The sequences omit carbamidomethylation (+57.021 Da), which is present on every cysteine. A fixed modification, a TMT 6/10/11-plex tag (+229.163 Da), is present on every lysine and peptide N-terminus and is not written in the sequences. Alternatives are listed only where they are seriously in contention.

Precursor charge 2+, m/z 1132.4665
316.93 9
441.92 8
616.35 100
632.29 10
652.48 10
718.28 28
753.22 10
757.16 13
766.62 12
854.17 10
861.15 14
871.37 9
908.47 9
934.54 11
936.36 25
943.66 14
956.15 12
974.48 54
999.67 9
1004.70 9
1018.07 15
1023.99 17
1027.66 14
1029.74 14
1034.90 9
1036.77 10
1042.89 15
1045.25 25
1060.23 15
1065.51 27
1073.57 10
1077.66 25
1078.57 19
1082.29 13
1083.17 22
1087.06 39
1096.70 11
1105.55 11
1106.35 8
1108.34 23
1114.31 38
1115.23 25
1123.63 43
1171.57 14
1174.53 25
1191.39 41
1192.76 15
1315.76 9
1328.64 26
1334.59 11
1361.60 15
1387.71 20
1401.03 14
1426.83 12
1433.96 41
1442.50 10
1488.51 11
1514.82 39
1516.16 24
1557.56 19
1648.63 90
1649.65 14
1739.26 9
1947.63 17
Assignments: 616.35 b(4); 718.28 y(7); 908.47 a(6); 936.36 b(6); 974.48 y(17)^2; 1073.57 b(7); 1077.66 y(10); 1078.57 y(10) M+1; 1123.63 parent-H2O^2; 1174.53 y(11)-NH3; 1191.39 y(11); 1315.76 b(9); 1328.64 y(12); 1488.51 y(13); 1648.63 y(14); 1649.65 y(14) M+1; 1947.63 y(17)
Possible sequences:
1) SPSDCCHNQCAAGCTGPR	confident, 99%
Theoretical neutral mass: 2262.9190 Da; Precursor error: -0.2 ppm; Matched intensity: 42%; Protein match: Epidermal growth factor receptor (EGFR, P00533); Taxon: Homo sapiens

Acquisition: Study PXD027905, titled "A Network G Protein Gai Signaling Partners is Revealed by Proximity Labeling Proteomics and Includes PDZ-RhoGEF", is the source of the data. The sample analysed here came from Homo sapiens. Proteins were proteolysed with trypsin. Mass spectrometer: Orbitrap Fusion. Fragmentation method: CID. Fragments were measured at unit resolution, so match them within 0.5 m/z.